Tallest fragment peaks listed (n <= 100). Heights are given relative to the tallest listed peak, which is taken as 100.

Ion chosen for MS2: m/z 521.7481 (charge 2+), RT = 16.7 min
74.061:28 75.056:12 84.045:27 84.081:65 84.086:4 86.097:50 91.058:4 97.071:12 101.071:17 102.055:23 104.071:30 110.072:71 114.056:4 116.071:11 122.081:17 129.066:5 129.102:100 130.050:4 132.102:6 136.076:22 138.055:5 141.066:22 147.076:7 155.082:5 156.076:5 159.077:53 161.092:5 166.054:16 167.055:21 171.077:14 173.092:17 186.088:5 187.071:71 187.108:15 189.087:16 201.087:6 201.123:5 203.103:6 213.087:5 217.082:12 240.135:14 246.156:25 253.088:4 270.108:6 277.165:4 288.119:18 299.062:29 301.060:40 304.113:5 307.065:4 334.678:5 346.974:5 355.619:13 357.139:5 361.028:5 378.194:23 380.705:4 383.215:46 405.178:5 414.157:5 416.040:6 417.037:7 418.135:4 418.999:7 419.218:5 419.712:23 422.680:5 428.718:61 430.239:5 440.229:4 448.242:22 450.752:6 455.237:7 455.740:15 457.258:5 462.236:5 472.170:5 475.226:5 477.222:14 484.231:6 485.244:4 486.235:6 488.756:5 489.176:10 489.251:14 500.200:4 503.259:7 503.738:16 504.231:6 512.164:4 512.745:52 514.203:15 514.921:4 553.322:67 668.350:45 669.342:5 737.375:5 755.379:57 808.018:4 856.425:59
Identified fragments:
ion	m/z
immonium T	74.06
immonium E-H2O	84.05
immonium L/I	86.10
immonium E	102.06
immonium H	110.07
a2	159.08
internal TS-CO	161.09
internal TS-H2O	171.08
b2	187.07
internal TS	189.09
y2	246.16
b3-H2O	270.11
y5^2	277.17
b3	288.12
internal TSD	304.11
y6^2	334.68
b4-H2O	357.14
y7^2	378.19
y3	383.22
y8-H2O^2	419.71
y8^2	428.72
b5-H2O	472.17
b9^2	477.22
y9-H2O^2	484.23
parent-H2O^2	512.75
y5	553.32
y6	668.35
y7-H2O	737.38
y7	755.38
y8	856.43
Interpretation: GETSDGIHRA - 0.99
Modified residues: none
Chemical formula: C41H67N15O17
Theoretical neutral mass: 1041.4839 Da
Share of listed intensity explained: 52%
Backbone bonds with an ion: 7 of 9
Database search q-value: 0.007
From protein: Protein tweety homolog 3 (TTYH3, Q9C0H2)
Order not shown by the fragments: G1-E2, G6-I7

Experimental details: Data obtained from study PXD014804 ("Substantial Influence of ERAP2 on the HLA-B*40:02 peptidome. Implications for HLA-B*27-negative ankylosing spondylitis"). Sample: Homo sapiens. Sample conditions: strain: HMy2.C1R transfected with HLA-B*40:02; material: B lymphoblastoid cells; extract: HLA class I-bound peptides (W6/32 immunoaffinity, acid elution). Undigested sample; no protease applied. Spectra from Q Exactive, fragmentation method HCD.